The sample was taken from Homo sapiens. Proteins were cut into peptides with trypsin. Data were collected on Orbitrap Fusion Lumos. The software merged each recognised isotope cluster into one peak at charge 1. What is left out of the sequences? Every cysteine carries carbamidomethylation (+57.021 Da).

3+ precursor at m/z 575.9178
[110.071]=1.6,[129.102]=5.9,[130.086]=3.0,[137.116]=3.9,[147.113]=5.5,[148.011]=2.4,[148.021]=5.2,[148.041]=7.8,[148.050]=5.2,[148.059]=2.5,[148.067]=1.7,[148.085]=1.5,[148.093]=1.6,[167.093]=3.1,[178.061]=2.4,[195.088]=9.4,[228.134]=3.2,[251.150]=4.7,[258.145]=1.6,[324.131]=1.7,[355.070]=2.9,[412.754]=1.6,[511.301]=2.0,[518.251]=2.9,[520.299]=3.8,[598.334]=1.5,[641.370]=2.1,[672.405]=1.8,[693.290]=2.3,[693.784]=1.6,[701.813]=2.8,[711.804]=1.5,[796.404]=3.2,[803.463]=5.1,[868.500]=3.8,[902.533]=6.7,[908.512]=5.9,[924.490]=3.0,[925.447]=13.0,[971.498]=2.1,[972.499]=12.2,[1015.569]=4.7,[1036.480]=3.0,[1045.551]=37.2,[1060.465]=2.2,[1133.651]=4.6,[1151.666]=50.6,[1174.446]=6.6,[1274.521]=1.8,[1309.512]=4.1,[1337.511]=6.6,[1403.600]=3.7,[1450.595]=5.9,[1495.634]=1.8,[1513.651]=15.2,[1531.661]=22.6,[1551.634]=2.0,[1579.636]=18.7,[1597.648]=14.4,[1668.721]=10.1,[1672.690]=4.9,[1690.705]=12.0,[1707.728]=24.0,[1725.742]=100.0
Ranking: {"GHENVEAAQAEYIEK, carrying a calcium ion in place of two protons (+37.947 Da) at an undetermined site": "90%"}
Protein match: Propionyl-CoA carboxylase beta chain, mitochondrial (PCCB, P05166)
Observed mass: 1724.732 Da
Fragment matches: y1 +K (147.113); y12++ (701.813); y13 +E (1531.661); y14 +H (1668.721); b2 +GH (195.088); b3 +E (324.131); b11 (1174.446); b12 +Y (1337.511); b13 +I (1450.595); b14 +E (1579.636); y1-H2O (129.102); y1-NH3 (130.086); y2-H2O (258.145); y13-H2O (1513.651); a2 (167.093); a12 (1309.512); a14 (1551.634); precursor (1725.742); imm H (110.071)